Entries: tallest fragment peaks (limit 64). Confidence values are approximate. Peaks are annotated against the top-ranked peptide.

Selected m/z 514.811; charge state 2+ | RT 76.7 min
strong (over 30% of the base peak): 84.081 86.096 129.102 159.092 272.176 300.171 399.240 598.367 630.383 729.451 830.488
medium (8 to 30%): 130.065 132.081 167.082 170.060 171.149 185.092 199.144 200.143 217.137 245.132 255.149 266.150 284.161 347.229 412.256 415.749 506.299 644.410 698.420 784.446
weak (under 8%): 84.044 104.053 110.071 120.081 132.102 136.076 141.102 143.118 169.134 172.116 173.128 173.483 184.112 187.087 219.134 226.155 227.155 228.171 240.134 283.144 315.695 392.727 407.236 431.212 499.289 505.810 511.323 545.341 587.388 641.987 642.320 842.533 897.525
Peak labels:
- y1, 132.102
- y2, 219.134
- y3, 347.229
- y6, 630.383
- y6 2+, 315.695
- y7, 729.451
- y8, 842.533
- b2, 300.171
- b3, 399.240
- b8, 897.525
- a2, 272.176
- precursor-H2O 2+, 505.810
- precursor-NH3 2+, 506.299
- int. PS-H2O, 167.082
- int. PS, 185.092
- int. VK, 228.171
- int. VPS-H2O, 266.150
- int. VPS, 284.161
- int. PSVK, 412.256
- int. PSVKS, 499.289
- Imm-K-NH3, 84.081
- Imm-L/I, 86.096
- Imm-W, 159.092
Candidate sequences:
1. WLVPSVKSI, 99%
Mods: none | Theoretical neutral mass: 1027.6066 Da | Matched intensity: 57% | Taxon: Homo sapiens | Precursor neutral mass: 1027.607 Da | Order taken from the database: P4-V6

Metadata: The sample derives from Homo sapiens. A protease was not used on the sample before the peptides were measured. Which instrument and fragmentation? Orbitrap Fusion and HCD.